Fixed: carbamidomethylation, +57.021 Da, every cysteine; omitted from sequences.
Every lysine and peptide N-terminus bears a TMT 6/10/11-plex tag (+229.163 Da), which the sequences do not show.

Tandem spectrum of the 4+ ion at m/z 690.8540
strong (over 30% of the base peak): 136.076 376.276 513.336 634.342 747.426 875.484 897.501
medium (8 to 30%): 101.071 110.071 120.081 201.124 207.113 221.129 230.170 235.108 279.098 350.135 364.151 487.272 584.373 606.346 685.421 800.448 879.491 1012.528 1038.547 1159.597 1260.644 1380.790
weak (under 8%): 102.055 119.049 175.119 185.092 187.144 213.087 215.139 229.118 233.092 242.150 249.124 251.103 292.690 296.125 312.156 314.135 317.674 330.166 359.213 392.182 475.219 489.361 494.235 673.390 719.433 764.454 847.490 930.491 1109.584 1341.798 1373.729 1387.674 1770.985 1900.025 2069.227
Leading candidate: EQFLQYAYDITFDPDTAHK
Probability correct: 99%
Elemental formula: C122[13C]8H188N26[15N]2O38; Precursor mass error: +0.7 ppm; Matched intensity: 93%; Backbone bonds with an ion: 17 of 18; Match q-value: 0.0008; Protein's organism: Homo sapiens
Matched peaks: 101.071 imm(Q); 102.055 imm(E); 110.071 imm(H); 120.081 imm(F); 136.076 imm(Y); 185.092 DP-CO internal; 187.144 IT-CO internal; 201.124 DI-CO internal; 207.113 YA-CO internal; 213.087 DP internal; 215.139 IT internal; 221.129 TF-CO internal; 229.118 DI internal; 230.170 tag ion; 235.108 YA internal; 242.150 LQ internal; 249.124 TF internal; 251.103 YD-CO internal; 279.098 YD internal; 292.690 y3^2; 296.125 PDT-H2O internal; 312.156 DIT-H2O internal; 314.135 PDT internal; 330.166 DIT internal; 350.135 AYD internal; 359.213 b1; 364.151 TFD internal; 376.276 y1; 392.182 YDI internal; 487.272 b2; 513.336 y2; 584.373 y3; 606.346 a3; 634.342 b3; 685.421 y4; 719.433 a4; 747.426 b4; 800.448 y5; 847.490 a5; 875.484 b5; 879.491 y6-H2O; 897.501 y6; 1012.528 y7; 1038.547 b6; 1109.584 b7; 1159.597 y8; 1260.644 y9; 1373.729 y10; 1387.674 b9

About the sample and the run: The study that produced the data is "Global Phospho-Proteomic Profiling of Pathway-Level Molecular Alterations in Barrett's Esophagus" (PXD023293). Material from Homo sapiens was analysed. The sample: material: esophageal biopsy; multiplexed: Barrett's esophagus, paired adjacent normal and non-Barrett's control biopsies. Protease used: trypsin. Spectrometer: Q Exactive HF-X. Note that fragments of known charge are reported as if singly charged.